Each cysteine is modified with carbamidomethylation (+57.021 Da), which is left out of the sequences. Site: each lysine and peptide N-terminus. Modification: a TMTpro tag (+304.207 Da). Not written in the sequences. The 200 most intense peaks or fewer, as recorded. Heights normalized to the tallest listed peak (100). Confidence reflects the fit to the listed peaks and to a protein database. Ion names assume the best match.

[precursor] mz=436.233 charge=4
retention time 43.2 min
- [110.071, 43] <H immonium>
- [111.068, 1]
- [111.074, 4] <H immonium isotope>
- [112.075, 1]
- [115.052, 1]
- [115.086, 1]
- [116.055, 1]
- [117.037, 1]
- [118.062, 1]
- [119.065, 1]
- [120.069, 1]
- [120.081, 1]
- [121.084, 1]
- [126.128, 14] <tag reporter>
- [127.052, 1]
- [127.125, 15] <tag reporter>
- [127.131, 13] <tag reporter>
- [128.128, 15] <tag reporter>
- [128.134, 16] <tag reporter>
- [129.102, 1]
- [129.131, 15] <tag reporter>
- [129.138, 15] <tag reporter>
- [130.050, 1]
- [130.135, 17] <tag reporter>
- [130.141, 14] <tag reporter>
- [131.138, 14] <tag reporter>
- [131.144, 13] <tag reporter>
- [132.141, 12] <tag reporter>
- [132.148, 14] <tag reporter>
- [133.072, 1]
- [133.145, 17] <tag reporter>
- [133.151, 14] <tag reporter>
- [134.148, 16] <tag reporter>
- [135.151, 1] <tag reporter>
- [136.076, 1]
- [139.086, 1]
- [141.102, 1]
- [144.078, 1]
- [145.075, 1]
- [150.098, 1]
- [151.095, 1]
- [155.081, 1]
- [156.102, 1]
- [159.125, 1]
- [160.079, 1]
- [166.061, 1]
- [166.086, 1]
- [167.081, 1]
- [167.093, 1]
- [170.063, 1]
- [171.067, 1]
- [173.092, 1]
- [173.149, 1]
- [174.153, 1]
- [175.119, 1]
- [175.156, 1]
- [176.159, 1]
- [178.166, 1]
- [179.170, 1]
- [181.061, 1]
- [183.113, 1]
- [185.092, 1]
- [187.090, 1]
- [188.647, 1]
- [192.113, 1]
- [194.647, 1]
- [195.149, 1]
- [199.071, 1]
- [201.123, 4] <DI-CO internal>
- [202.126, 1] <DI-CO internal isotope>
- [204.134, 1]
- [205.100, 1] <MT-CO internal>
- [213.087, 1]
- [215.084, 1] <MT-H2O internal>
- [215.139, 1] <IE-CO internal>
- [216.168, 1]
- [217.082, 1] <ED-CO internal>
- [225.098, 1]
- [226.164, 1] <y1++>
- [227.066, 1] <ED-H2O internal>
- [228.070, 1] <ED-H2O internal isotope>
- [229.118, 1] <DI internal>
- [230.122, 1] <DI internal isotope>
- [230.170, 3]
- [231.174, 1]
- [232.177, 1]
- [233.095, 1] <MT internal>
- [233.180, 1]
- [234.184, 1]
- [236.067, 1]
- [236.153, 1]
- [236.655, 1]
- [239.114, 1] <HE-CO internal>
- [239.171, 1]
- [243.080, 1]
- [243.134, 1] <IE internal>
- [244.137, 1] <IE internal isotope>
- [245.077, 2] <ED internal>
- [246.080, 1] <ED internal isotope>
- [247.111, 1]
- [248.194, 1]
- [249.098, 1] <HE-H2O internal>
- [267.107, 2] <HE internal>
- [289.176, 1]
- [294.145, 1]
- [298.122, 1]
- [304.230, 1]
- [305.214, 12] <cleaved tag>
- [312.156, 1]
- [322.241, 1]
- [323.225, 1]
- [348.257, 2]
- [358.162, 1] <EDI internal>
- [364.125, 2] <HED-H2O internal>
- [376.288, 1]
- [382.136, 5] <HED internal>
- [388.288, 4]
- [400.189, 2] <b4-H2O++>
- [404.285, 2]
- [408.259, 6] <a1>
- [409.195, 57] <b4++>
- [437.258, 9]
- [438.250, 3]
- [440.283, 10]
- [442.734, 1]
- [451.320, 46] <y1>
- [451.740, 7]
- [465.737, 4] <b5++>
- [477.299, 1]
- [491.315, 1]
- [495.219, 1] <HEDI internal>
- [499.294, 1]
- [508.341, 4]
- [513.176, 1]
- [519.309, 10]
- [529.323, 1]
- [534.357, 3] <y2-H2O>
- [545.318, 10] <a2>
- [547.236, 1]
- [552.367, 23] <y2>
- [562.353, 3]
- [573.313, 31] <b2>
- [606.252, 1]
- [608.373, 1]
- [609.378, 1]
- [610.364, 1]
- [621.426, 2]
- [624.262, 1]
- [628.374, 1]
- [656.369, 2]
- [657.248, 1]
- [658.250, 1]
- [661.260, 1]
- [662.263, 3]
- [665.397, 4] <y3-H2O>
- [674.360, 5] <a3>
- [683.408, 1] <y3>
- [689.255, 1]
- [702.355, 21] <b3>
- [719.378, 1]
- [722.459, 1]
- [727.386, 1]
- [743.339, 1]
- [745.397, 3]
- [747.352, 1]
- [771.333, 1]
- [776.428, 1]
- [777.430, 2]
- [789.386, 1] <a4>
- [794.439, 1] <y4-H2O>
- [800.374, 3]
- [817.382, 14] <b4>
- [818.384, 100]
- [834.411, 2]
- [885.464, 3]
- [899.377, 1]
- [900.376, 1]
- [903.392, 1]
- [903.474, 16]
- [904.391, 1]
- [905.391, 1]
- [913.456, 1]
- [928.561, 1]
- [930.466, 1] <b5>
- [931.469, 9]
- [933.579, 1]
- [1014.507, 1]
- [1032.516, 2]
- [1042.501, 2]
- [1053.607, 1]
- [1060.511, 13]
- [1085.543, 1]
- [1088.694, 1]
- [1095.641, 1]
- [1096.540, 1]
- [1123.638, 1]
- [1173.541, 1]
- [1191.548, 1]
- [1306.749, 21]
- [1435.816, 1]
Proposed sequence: MHEDIEMTK (very strong)
PTMs: only the fixed ones | Monoisotopic mass: 1740.9036 Da | Bond coverage: 7 of 8 | Measured neutral mass: 1740.903 Da | Order taken from the database: M1-H2

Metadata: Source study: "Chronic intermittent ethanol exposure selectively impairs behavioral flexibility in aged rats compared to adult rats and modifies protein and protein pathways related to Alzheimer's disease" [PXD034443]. The sample comes from Rattus norvegicus. Proteolysis was carried out with trypsin. MS used: Q Exactive HF.